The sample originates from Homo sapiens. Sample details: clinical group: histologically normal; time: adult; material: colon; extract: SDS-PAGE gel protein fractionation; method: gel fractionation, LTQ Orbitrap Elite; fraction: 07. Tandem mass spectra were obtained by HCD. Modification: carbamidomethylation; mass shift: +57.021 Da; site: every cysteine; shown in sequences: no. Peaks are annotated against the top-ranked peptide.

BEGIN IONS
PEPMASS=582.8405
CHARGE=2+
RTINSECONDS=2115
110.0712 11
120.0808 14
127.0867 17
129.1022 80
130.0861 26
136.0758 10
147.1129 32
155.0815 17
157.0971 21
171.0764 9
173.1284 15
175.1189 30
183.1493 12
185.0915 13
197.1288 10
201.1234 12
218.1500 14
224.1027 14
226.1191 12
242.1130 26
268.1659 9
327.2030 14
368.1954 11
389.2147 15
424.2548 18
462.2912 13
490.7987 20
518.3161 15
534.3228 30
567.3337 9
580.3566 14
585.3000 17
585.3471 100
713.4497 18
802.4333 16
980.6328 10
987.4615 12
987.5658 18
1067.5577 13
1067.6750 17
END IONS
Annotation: y(1) at 147.11, y(2) at 218.15, y(4) at 389.21, y(6) at 585.35, y(9)++ at 462.29, y(10)++ at 490.80, y(11)++ at 534.32, b(2) at 185.09, b(3) at 242.11, b(6) at 580.36, y(1)-H2O at 129.10, y(1)-NH3 at 130.09, y(2)-NH3 at 201.12, b(3)-H2O at 224.10, a(2) at 157.10, internal GP-CO at 127.09, internal GP at 155.08, internal PV at 197.13, internal GPL at 268.17, internal PVGN at 368.20
Best match: PSGPLKPVGNAK (prob. 99%)
Mods: none | Theoretical neutral mass: 1163.6663 Da | Precursor mass error: +0.2 ppm | Explained intensity: 63% | Bond coverage: 7 of 11 | Source protein: Myosin light chain kinase, smooth muscle (MYLK, Q15746) | Location: 1019-1030 | Neutral mass: 1163.666 Da